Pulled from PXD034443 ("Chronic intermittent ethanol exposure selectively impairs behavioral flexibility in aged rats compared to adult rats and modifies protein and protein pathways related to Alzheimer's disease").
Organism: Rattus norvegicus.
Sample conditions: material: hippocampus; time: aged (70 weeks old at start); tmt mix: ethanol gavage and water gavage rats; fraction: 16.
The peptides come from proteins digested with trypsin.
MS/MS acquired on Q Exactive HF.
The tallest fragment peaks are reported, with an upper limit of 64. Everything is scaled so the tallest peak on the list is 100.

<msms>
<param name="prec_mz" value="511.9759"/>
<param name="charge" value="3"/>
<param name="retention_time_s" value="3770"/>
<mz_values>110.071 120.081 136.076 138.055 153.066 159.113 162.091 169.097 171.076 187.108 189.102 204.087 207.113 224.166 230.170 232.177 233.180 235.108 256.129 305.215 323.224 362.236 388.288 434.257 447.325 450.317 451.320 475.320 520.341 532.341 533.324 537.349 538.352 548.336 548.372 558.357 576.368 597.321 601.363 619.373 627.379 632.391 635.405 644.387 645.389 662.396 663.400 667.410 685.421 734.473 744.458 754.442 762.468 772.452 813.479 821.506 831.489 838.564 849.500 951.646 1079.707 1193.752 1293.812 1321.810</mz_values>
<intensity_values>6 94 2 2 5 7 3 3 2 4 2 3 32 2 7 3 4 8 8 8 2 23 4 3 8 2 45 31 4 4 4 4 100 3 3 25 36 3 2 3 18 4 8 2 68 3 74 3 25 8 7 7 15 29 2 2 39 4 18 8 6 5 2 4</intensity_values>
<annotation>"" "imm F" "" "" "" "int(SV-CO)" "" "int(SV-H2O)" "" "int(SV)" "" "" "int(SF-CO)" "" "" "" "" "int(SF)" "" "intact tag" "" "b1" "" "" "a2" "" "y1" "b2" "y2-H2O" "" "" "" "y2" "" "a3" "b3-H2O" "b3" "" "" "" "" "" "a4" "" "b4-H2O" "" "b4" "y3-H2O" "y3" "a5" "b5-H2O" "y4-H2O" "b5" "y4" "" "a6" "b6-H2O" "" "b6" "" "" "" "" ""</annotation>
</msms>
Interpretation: [+304.2071]-GITSVSFSK[+304.2071] (99%)
Elemental formula: C57[13C]14H118N12[15N]4O20
Error: -0.0 ppm
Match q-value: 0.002
Observed mass: 1532.906 Da
Specificity: one end was not made by the enzyme